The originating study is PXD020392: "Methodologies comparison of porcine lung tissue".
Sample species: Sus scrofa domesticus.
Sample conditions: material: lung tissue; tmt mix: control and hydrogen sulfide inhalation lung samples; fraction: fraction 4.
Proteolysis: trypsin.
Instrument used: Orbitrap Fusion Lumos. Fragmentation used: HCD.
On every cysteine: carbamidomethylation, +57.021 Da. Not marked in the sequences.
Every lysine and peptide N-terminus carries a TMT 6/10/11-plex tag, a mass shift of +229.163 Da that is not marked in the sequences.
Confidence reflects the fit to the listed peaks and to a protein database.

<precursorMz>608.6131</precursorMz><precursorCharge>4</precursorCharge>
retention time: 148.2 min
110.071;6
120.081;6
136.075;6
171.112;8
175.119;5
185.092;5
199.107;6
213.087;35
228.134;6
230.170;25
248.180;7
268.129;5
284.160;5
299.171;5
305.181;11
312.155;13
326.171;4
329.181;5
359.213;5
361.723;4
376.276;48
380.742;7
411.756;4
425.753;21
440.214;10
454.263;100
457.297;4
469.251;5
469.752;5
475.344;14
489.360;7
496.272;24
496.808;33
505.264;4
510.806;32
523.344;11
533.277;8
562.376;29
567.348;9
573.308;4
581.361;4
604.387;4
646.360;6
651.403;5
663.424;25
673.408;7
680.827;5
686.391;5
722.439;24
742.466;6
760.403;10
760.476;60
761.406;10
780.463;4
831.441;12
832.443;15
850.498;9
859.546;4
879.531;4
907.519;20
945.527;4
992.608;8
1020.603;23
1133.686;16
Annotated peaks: 110.071 immonium H, 171.112 internal GL, 185.092 internal PD-CO, 199.107 internal PT, 213.087 internal PD, 228.134 internal VQ, 230.170 cleaved tag, 299.171 internal LQG, 305.181 b3^2, 312.155 internal PDV, 326.171 internal LPD, 359.213 b1, 361.723 b4^2, 376.276 y1, 380.742 y5^2, 425.753 b5^2, 440.214 internal PDVQ, 454.263 b6^2, 475.344 y2, 496.272 b2, 510.806 b7^2, 562.376 y3, 567.348 b8^2, 581.361 a3, 663.424 y4, 722.439 b4, 742.466 y5-H2O, 760.476 y5, 850.498 b5, 859.546 y6, 907.519 b6, 992.608 a7, 1020.603 b7, 1133.686 b8
Putative peptide: EHLLQGLLPDVQVPTSVK
ID confidence: 99%
Molecular formula: C105[13C]8H189N25[15N]2O31
Bond coverage: 14 of 17
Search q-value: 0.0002
Probably co-isolated: SSELNAIVQQFK [z=3] - 523.344 y2, 533.277 b3, 646.360 b4, 651.403 y3, 760.403 b5, 831.441 b6